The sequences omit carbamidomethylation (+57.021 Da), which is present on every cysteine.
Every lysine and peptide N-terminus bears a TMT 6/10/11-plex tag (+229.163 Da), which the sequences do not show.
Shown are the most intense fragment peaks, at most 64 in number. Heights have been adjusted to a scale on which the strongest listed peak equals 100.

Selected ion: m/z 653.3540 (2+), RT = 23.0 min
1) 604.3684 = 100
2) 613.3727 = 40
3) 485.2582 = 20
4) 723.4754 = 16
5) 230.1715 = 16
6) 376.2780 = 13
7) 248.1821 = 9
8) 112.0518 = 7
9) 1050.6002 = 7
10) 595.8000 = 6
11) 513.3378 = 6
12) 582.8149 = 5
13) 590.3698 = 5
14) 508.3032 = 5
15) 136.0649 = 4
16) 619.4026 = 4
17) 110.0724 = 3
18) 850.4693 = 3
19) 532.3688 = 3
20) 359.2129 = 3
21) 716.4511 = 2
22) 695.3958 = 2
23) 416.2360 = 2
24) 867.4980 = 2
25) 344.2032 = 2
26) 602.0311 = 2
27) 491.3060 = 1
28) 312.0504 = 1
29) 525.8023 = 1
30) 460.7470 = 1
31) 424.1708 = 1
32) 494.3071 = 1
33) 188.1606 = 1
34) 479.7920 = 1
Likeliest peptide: EGS[+79.9663]PLHK
Posterior probability: 99%
Alternative assignments: none
PTMs: phosphorylation on S3; Formula: C49[13C]8H95N12[15N]2O18P; Monoisotopic mass: 1304.6895 Da; Error: +3.0 ppm; Explained intensity: 61%; From protein: CAP-Gly domain-containing linker protein 2 (CLIP2, Q9UDT6)
Assignments:
1) 604.3684 = 100 precursor-H3PO4++
2) 613.3727 = 40 unknown
3) 485.2582 = 20 b3-H3PO4
4) 723.4754 = 16 y4
5) 230.1715 = 16 intact tag
6) 376.2780 = 13 y1
7) 248.1821 = 9 unknown
8) 112.0518 = 7 unknown
9) 1050.6002 = 7 unknown
10) 595.8000 = 6 unknown
11) 513.3378 = 6 y2
12) 582.8149 = 5 unknown
13) 590.3698 = 5 unknown
14) 508.3032 = 5 unknown
15) 136.0649 = 4 unknown
16) 619.4026 = 4 unknown
17) 110.0724 = 3 imm H
18) 850.4693 = 3 unknown
19) 532.3688 = 3 unknown
20) 359.2129 = 3 b1
21) 716.4511 = 2 unknown
22) 695.3958 = 2 b5-H3PO4
23) 416.2360 = 2 b2
24) 867.4980 = 2 unknown
25) 344.2032 = 2 unknown
26) 602.0311 = 2 unknown
27) 491.3060 = 1 unknown
28) 312.0504 = 1 unknown
29) 525.8023 = 1 unknown
30) 460.7470 = 1 unknown
31) 424.1708 = 1 unknown
32) 494.3071 = 1 unknown
33) 188.1606 = 1 unknown
34) 479.7920 = 1 unknown

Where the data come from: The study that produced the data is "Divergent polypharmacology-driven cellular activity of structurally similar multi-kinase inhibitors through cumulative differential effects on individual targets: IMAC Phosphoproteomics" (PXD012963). This sample is of Homo sapiens origin. The study compares two structurally related multi-kinase inhibitors, foretinib and cabozantinib, in lung cancer cells to explain their different anticancer activity. This dataset holds IMAC phosphoproteomics of H1155 cells treated with either drug or DMSO in duplicate, with all six samples combined in one TMT 6-plex pool and split into fractions. Recorded for this sample: strain: NCI-H1155; material: cells; health: lung cancer cell line; dose: 1 µM; time: 3 h; extract: IMAC phosphopeptide enrichment; tmt channels: DMSO vehicle, foretinib, cabozantinib (duplicates each). Protease used: trypsin. Note that the instrument was Q Exactive.